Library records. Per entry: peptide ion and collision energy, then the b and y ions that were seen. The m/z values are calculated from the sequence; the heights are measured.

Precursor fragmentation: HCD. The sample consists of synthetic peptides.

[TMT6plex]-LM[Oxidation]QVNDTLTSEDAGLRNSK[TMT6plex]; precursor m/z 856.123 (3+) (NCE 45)
343.254 100 <b1>
376.276 59 <y1>
452.282 5 <y6++>
463.308 47 <y2>
487.801 89 <y7++>
490.290 19 <b2>
577.351 45 <y3>
609.836 3 <y9++>
618.348 31 <b3>
703.875 5 <y11++>
717.417 18 <b4>
733.452 4 <y4>
760.418 9 <y12++>
810.941 12 <y13++>
831.460 3 <b5>
903.557 7 <y6>
946.487 10 <b6>
974.594 53 <y7>
1047.534 6 <b7>
1089.621 12 <y8>
1218.664 5 <y9>
1305.696 15 <y10>
1406.744 12 <y11>
1519.828 6 <y12>

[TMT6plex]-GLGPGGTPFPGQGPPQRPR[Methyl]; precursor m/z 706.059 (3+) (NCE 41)
189.135 16 <y1>
221.648 2 <y3++>
286.187 27 <y2>
287.192 48 <b1>
334.204 5 <y5++>
382.730 12 <y6++>
400.276 47 <b2>
411.241 18 <y7++>
442.288 3 <y3>
457.297 100 <b3>
475.270 4 <y8++>
503.781 3 <y9++>
552.307 34 <y10++>
554.350 2 <b4>
611.371 31 <b5>
625.841 2 <y11++>
667.400 10 <y5>
668.393 67 <b6>
674.368 13 <y12++>
764.453 10 <y6>
769.441 86 <b7>
781.913 2 <y15++>
821.474 11 <y7>
830.439 3 <y16++>
858.950 3 <y17++>
915.492 4 <y18++>
915.994 3 <b17++>
949.533 5 <y8>
964.521 4 <b18++>
1006.554 6 <y9>
1013.562 14 <b9>
1103.607 17 <y10>
1347.728 3 <y12>

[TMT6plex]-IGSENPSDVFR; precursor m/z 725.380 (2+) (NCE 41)
175.119 80 <y1>
322.187 17 <y2>
343.254 27 <b1>
400.276 16 <b2>
421.256 100 <y3>
487.308 19 <b3>
536.283 6 <y4>
616.350 41 <b4>
623.315 2 <y5>
720.367 22 <y6>
730.393 68 <b5>
827.446 2 <b6>
834.410 16 <y7>
914.478 3 <b7>
963.453 3 <y8>
1029.505 35 <b8>
1050.485 3 <y9>
1107.506 20 <y10>
1128.573 2 <b9>

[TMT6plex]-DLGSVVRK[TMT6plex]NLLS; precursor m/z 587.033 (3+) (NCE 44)
219.134 5 <y2>
345.197 92 <b1>
458.281 22 <b2>
478.790 9 <b7++>
480.314 4 <y6++>
515.303 34 <b3>
602.335 100 <b4>
622.898 8 <y9++>
651.409 10 <y10++>
701.403 62 <b5>
707.951 48 <y11++>
800.472 21 <b6>
956.573 10 <b7>

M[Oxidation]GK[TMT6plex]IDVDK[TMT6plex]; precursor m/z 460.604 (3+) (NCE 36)
205.064 23 <b2>
246.155 1 <y2++>
281.665 50 <b3++>
295.689 1 <y3++>
338.207 2 <b4++>
376.276 98 <y1>
395.720 7 <b5++>
445.254 2 <b6++>
491.303 100 <y2>
562.322 20 <b3>
588.374 9 <y6++>
590.371 68 <y3>
616.884 14 <y7++>
675.406 3 <b4>
705.398 66 <y4>
790.433 2 <b5>
818.482 15 <y5>